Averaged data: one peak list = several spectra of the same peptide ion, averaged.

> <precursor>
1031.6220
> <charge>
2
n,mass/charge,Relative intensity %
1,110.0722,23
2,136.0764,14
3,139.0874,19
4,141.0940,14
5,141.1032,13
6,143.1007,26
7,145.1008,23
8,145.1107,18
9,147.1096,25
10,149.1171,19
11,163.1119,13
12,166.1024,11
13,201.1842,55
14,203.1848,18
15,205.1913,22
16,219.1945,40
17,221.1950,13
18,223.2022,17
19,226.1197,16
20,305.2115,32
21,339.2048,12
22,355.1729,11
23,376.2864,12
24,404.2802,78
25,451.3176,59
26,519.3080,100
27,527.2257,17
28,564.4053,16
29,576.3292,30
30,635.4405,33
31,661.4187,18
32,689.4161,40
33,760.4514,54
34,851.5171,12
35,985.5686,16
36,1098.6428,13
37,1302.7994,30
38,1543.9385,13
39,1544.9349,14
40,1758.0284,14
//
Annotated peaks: 226.1197 -> int. APG; 305.2115 -> intact tag; 339.2048 -> int. GIAP; 376.2864 -> a1; 404.2802 -> b1; 451.3176 -> y1; 519.3080 -> b2; 564.4053 -> y2; 576.3292 -> b3; 635.4405 -> y3; 661.4187 -> a4; 689.4161 -> b4; 760.4514 -> b5; 851.5171 -> y5; 985.5686 -> b8; 1098.6428 -> b9; 1302.7994 -> y10; 1543.9385 -> y13; 1544.9349 -> y13 isotope
Best hit: [+304.2054]-VN[+0.9840]GIAPGAILTDALK[+304.2054] [confident]
Intensity explained: 58%
Cleavages seen: 11 of 14
Protein's organism: Escherichia coli
Stretches of unproven order: P6-A8, T11-D12

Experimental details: Organism(s): Escherichia coli. Fragmentation by HCD.